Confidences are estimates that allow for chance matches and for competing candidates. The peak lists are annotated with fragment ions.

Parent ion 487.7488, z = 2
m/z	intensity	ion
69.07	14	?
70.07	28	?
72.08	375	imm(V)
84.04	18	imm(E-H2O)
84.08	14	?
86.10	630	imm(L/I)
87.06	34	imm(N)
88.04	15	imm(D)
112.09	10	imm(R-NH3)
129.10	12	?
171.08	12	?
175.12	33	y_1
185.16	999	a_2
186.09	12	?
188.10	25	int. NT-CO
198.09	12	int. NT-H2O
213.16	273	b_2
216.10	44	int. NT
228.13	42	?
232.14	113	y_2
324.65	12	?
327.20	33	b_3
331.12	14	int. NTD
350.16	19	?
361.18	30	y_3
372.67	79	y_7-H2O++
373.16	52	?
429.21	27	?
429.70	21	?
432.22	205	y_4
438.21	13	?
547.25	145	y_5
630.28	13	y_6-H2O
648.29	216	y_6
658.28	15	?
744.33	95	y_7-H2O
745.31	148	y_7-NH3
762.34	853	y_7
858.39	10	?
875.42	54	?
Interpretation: IVNTDAEGR - moderate, 75%; or VINTDAEGR - very low, 20%
The peaks leave doubt about the order of one residue pair.
Precursor neutral mass: 973.483 Da

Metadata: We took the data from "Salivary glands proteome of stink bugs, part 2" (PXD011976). The sample was taken from Nezara viridula. Conditions of this sample: material: salivary glands; sex and stage: mature female; extract: soluble protein extract, trypsin digest. The protein sample was treated with trypsin for digestion. Analysis was carried out on Q Exactive Plus.